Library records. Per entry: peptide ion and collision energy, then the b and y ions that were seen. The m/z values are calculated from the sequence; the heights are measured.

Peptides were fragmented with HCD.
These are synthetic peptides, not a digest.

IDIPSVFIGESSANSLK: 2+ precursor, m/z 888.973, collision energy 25
147.113;68 "y1",
229.118;73 "b2",
260.197;17 "y2",
342.202;52 "b3",
347.229;15 "y3",
439.255;16 "b4",
461.272;16 "y4",
532.309;15 "y5",
619.341;24 "y6",
625.356;47 "b6",
706.373;48 "y7",
718.375;999 "y14 2+",
772.424;66 "b7",
774.917;136 "y15 2+",
835.416;81 "y8",
885.508;41 "b8",
892.437;379 "y9",
1005.521;181 "y10",
1152.589;316 "y11",
1251.658;53 "y12",
1338.690;71 "y13",
1435.743;298 "y14",
1548.827;19 "y15"

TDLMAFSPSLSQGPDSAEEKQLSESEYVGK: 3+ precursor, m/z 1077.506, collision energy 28
147.113;35 "y1",
204.134;250 "y2",
217.082;461 "b2",
303.203;241 "y3",
330.166;999 "b3",
461.206;152 "b4",
466.266;229 "y4",
532.244;238 "b5",
570.283;47 "y10 2+",
595.309;70 "y5",
679.312;101 "b6",
682.341;175 "y6",
763.373;22 "y13 2+",
766.344;49 "b7",
811.383;80 "y7",
842.407;27 "y15 2+",
863.397;21 "b8",
898.415;246 "y8",
948.447;55 "y17 2+",
976.958;108 "y18 2+",
1011.499;132 "y9",
1040.987;29 "y19 2+",
1084.503;161 "y20 2+",
1139.558;103 "y10",
1141.045;43 "y21 2+",
1184.561;31 "y22 2+",
1233.088;466 "y23 2+",
1267.653;93 "y11",
1276.604;225 "y24 2+",
1278.604;41 "b12",
1335.625;27 "b13",
1350.138;118 "y25 2+",
1385.656;64 "y26 2+",
1396.695;51 "y12",
1525.738;54 "y13",
1596.775;36 "y14",
1683.807;76 "y15",
1895.887;38 "y17",
1952.908;65 "y18"

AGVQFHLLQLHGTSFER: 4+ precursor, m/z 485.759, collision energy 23
129.066;60 "b2",
175.119;12 "y1",
228.134;42 "b3",
320.664;4 "b6 2+",
356.193;4 "b4",
415.568;4 "b11 3+",
417.199;26 "y7 2+",
434.238;3 "y11 3+",
434.575;4 "b12 3+",
468.258;9 "b13 3+",
473.741;8 "y8 2+",
479.925;24 "y12 3+",
528.948;119 "y13 3+",
537.770;11 "y9 2+",
538.262;18 "y4",
571.634;189 "y14 3+",
594.312;55 "y10 2+",
604.657;370 "y15 3+",
623.664;999 "y16 3+",
639.310;9 "y5",
640.320;11 "b6",
650.854;54 "y11 2+",
651.359;33 "b12 2+",
696.331;63 "y6",
719.383;50 "y12 2+",
792.918;62 "y13 2+",
833.390;12 "y7",
856.947;14 "y14 2+"

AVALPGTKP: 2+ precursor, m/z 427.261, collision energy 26
116.071;212 "y1",
171.113;473 "b2",
242.150;625 "b3",
250.147;174 "y5 2+",
355.234;59 "b4",
499.287;999 "y5",
612.372;132 "y6",
683.409;862 "y7"

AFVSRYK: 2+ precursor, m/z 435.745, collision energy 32
147.113;23 "y1",
219.113;282 "b2",
277.158;4 "y4 2+",
310.176;19 "y2",
318.181;12 "b3",
326.692;97 "y5 2+",
362.692;2 "b6 2+",
400.227;168 "y6 2+",
405.213;4 "b4",
466.277;30 "y3",
553.309;594 "y4",
561.314;22 "b5",
652.378;999 "y5",
724.378;6 "b6",
799.446;94 "y6"

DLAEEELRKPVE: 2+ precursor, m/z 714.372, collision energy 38
148.060;41 "y1",
229.118;999 "b2",
247.129;71 "y2",
300.155;255 "b3",
344.182;184 "y3",
371.235;14 "y6 2+",
429.198;64 "b4",
435.756;17 "y7 2+",
472.277;109 "y4",
500.277;39 "y8 2+",
558.241;25 "b5",
564.798;45 "y9 2+",
591.312;25 "b10 2+",
600.317;86 "y10 2+",
628.378;158 "y5",
656.859;17 "y11 2+",
687.283;18 "b6",
741.462;359 "y6",
870.504;307 "y7",
956.468;34 "b8",
999.547;402 "y8",
1084.563;115 "b9",
1128.589;329 "y9",
1181.616;24 "b10",
1199.627;330 "y10"

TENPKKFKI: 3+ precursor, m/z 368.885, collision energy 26
132.102;118 "y1",
231.098;202 "b2",
260.197;86 "y2",
380.758;376 "y6 2+",
407.265;100 "y3",
437.779;582 "y7 2+",
487.277;176 "b8 2+",
502.300;999 "y8 2+",
535.360;190 "y4",
760.508;279 "y6"

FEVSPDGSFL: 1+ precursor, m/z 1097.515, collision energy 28
277.118;106 "b2",
279.170;21 "y2",
366.202;4 "y3",
376.187;54 "b3",
423.224;13 "y4",
463.219;65 "b4",
538.251;8 "y5",
560.271;13 "b5",
635.304;999 "y6",
675.298;25 "b6",
722.336;323 "y7",
732.320;41 "b7",
819.352;90 "b8",
821.404;37 "y8",
950.447;2 "y9",
966.420;51 "b9"

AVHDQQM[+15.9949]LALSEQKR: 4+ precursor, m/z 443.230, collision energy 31
171.113;70 "b2",
175.119;151 "y1",
212.103;21 "b4 2+",
216.140;53 "y3 2+",
254.149;17 "y6 3+",
276.132;165 "b5 2+",
280.661;20 "y4 2+",
303.214;89 "y2",
308.172;120 "b3",
324.177;336 "y5 2+",
340.162;122 "b6 2+",
380.719;515 "y6 2+",
413.679;122 "b7 2+",
416.238;799 "y7 2+",
423.199;120 "b4",
431.272;200 "y3",
470.221;25 "b8 2+",
472.780;491 "y8 2+",
533.935;33 "y13 3+",
546.298;162 "y9 2+",
551.257;244 "b5",
560.315;176 "y4",
647.347;999 "y5",
679.316;282 "b6",
760.431;452 "y6",
826.351;81 "b7",
831.468;290 "y7",
944.552;34 "y8"

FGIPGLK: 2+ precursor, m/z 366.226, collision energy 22
147.113;35 "y1",
205.097;185 "b2",
207.639;15 "y4 2+",
260.197;17 "y2",
264.181;25 "y5 2+",
317.218;33 "y3",
318.181;73 "b3",
414.271;999 "y4",
472.255;12 "b5",
527.355;173 "y5",
584.377;599 "y6"